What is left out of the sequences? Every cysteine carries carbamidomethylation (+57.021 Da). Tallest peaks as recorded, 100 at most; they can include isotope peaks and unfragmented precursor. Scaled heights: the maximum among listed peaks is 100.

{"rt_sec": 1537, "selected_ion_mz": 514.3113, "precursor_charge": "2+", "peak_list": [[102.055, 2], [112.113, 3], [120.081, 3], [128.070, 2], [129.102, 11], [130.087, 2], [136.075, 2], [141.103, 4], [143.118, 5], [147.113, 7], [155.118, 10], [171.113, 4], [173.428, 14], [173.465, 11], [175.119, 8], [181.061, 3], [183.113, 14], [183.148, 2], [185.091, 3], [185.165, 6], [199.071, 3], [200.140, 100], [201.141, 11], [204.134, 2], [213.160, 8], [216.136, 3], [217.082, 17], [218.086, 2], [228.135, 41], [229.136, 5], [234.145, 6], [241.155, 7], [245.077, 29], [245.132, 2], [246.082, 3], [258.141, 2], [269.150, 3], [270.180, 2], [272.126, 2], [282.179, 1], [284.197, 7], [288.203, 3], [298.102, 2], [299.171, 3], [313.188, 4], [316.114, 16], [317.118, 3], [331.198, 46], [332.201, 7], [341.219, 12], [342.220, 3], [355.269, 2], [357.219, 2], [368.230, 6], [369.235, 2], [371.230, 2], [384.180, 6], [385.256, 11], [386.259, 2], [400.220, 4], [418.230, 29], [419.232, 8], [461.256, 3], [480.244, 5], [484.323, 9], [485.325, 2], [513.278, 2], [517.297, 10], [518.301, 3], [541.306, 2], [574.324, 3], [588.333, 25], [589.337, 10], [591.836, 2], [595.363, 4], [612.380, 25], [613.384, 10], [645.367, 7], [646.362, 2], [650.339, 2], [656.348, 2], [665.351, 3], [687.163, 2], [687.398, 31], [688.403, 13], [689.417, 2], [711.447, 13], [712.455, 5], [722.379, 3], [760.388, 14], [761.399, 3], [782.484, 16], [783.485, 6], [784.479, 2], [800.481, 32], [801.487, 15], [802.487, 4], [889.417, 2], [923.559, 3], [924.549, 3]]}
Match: NIIVAVSPSK
Confidence: 0.99
Molecular formula: C46H82N12O14
Precursor error: +0.7 ppm
Backbone bonds with an ion: 8 of 9
Protein: cysteine-S-conjugate beta-lyase (malY, D5RBJ3)
Organism: Fusobacterium nucleatum
Fragment assignments: y1 (147.11); y2 (234.15); y3 (331.20); y4 (418.23); y5 (517.30); y6 (588.33); y7 (687.40); y8 (800.48); b2 (228.14); b3 (341.22); y1-18 (129.10); y1-17 (130.09); y2-18 (216.14); y3-18 (313.19); y4-18 (400.22); y8-18 (782.48); a2 (200.14); int VA-28 (143.12); int VA (171.11); int SP (185.09); int IV-28 (185.17); int IV (213.16); int VAV (270.18); int SPS (272.13); int IVA (284.20); a2 iso1 (201.14); b2 iso1 (229.14); y3 iso1 (332.20); b3 iso1 (342.22); y4 iso1 (419.23); y5 iso1 (518.30); y6 iso1 (589.34); y7 iso1 (688.40); y8-18 iso1 (783.49); y8 iso1 (801.49); y8 iso2 (802.49)

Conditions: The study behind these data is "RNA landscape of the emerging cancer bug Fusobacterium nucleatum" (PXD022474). Sampled organism(s): Fusobacterium nucleatum subsp. nucleatum ATCC 23726. Sample conditions: strain: ATCC 23726. Proteins were digested with trypsin. Instrument: Orbitrap Fusion; fragmentation: HCD.